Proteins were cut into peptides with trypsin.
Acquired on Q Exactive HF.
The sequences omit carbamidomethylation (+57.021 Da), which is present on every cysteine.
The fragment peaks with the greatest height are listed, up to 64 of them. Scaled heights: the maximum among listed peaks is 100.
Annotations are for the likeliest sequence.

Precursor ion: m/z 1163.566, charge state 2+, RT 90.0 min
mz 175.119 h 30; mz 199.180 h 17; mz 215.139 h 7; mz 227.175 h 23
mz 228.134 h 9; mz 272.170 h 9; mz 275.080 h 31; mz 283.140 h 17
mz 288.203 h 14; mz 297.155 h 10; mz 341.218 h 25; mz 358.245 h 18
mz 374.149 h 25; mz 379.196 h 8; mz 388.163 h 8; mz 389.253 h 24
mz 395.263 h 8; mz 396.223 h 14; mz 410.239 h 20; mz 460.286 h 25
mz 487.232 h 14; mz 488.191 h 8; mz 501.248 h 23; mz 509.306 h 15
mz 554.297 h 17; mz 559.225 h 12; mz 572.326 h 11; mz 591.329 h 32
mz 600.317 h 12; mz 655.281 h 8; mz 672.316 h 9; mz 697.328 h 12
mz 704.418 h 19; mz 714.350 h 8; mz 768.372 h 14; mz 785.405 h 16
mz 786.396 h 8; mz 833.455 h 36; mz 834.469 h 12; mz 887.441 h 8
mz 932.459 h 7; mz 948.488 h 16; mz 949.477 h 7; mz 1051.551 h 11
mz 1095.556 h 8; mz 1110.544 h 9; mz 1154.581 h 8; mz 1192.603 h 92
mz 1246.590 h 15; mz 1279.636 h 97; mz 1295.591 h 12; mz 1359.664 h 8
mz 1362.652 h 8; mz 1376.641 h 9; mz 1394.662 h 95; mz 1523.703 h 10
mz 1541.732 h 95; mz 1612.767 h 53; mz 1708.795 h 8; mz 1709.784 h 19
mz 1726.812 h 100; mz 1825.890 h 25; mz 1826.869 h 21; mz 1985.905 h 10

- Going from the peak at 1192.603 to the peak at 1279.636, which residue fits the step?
  Observed 87.033, residue mass 87.032, matched to serine (S).

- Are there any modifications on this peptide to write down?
  No.

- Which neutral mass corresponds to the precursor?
  2325.117 Da, calculated as (m/z − 1.00728) × 2.

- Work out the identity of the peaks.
  175.119 y1 | 288.203 y2 | 389.253 y3 | 460.286 y4 | 591.329 y5 | 704.418 y6 | 833.455 y7 | 948.488 y8 | 1095.556 y9 | 1192.603 y10 | 1279.636 y11 | 1394.662 y12 | 1541.732 y13 | 1612.767 y14 | 1726.812 y15 | 1825.890 y16 | 1985.905 y17 | 227.175 b2 | 341.218 b3 | 501.248 b4 | 600.317 b5 | 785.405 b7 | 932.459 b8 | 1376.641 y12-H2O | 1708.795 y15-H2O | 1709.784 y15-NH3 | 697.328 b6-NH3 | 768.372 b7-NH3 | 199.180 a2 | 572.326 a5 | 215.139 TI internal | 228.134 LN internal | 275.080 NC internal | 374.149 NCV internal | 388.163 LNC internal | 487.232 LNCV internal | 488.191 NCVN internal

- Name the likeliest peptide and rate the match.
  1. LLNCVNAFDSPFDEIMATIR [99%]

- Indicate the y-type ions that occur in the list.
  y1, y2, y3, y4, y5, y6, y7, y8, y9, y10, y11, y12, y13, y14, y15, y16 and y17.

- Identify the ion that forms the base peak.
  The peak at m/z 1726.812 comes from y15, that is, the last 15 residues (NAFDSPFDEIMATIR), charge 1+.

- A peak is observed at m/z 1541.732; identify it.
  The peak at m/z 1541.732 comes from y13, that is, the last 13 residues (FDSPFDEIMATIR), charge 1+.